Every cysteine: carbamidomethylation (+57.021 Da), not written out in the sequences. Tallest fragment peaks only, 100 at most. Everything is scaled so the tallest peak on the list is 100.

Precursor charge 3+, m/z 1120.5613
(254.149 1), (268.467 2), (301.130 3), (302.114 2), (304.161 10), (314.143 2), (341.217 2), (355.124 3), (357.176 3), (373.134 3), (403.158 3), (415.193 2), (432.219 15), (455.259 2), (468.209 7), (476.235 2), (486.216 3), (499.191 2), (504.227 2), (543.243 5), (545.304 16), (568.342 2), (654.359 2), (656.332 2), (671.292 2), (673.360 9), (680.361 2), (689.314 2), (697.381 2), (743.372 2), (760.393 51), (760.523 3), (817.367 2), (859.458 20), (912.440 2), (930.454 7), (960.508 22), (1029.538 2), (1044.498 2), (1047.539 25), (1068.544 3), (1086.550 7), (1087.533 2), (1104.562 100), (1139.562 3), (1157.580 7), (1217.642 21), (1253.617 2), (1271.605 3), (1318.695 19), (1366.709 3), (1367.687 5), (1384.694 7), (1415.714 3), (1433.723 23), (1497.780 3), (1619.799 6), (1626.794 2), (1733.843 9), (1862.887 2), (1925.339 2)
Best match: ESSSLGQQLNLNLLENWDTLGSTVSQLQER (secure)
PTMs: none; Cleavages seen: 23 of 29; Peptide ends: one end was not made by the enzyme
Assigned peaks: {"internal-NW": 301.130, "internal-WD": 302.114, "y2": 304.161, "internal-GQQ": 314.143, "internal-LNL": 341.217, "internal-LEN": 357.176, "b4-18": 373.134, "internal-WDT": 403.158, "y3-17": 415.193, "y3": 432.219, "internal-LNLN": 455.259, "a5": 476.235, "b5-18": 486.216, "b5": 504.227, "b6-18": 543.243, "y4": 545.304, "y5-17": 656.332, "b7-18": 671.292, "y5": 673.360, "b7": 689.314, "y6-17": 743.372, "y6": 760.393, "b8": 817.367, "y7": 859.458, "b9-18": 912.440, "b9": 930.454, "y8": 960.508, "y9-18": 1029.538, "b10": 1044.498, "y9": 1047.539, "y10-18": 1086.550, "y10-17": 1087.533, "y10": 1104.562, "b11-18": 1139.562, "b11": 1157.580, "y11": 1217.642, "b12-18": 1253.617, "b12": 1271.605, "y12": 1318.695, "b13-18": 1366.709, "b13-17": 1367.687, "b13": 1384.694, "y13-18": 1415.714, "y13": 1433.723, "b14": 1497.780, "y14": 1619.799, "y15": 1733.843, "y16": 1862.887}

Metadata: Enzyme used for proteolysis: trypsin. What were the spectra measured on? Q Exactive Plus.